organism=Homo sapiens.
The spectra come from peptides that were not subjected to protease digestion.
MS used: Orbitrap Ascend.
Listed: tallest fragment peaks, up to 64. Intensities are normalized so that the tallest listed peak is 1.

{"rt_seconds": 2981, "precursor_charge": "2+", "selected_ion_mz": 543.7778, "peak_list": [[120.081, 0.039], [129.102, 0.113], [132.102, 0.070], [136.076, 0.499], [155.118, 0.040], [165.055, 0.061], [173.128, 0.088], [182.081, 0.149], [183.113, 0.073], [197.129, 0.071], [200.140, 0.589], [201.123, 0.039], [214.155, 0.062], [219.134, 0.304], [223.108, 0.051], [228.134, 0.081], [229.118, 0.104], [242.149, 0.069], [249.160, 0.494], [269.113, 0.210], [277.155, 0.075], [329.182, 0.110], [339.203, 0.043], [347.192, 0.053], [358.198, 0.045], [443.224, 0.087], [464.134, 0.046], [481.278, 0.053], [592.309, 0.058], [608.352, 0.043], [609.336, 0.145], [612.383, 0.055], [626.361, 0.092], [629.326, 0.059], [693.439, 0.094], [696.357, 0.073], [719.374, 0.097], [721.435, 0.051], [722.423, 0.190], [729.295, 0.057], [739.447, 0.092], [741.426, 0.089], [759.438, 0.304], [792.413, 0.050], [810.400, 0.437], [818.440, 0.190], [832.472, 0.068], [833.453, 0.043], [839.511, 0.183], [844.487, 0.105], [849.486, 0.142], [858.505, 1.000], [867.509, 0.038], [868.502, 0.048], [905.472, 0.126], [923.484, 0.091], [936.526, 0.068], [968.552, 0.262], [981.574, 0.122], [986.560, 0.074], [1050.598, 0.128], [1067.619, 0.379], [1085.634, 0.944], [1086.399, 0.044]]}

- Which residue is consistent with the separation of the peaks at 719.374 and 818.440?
  With a residue mass of 99.068, valine (V) matches the gap of 99.066.

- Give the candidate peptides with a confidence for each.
  YLNEKAVSY
Posterior probability: 99%

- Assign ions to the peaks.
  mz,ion
136.076,Imm-Y
249.160,a2
810.400,y7
269.113,y2
818.440,b7
182.081,y1
905.472,b8
329.182,internal EKA
719.374,b6
923.484,y8
443.224,internal NEKA
277.155,b2
696.357,y6
Another precursor seems to contribute: NIVERVKEV (2+, m/z 543.32): b2 228.134, y6 759.438, b7 839.511, y7 858.505, b8 968.552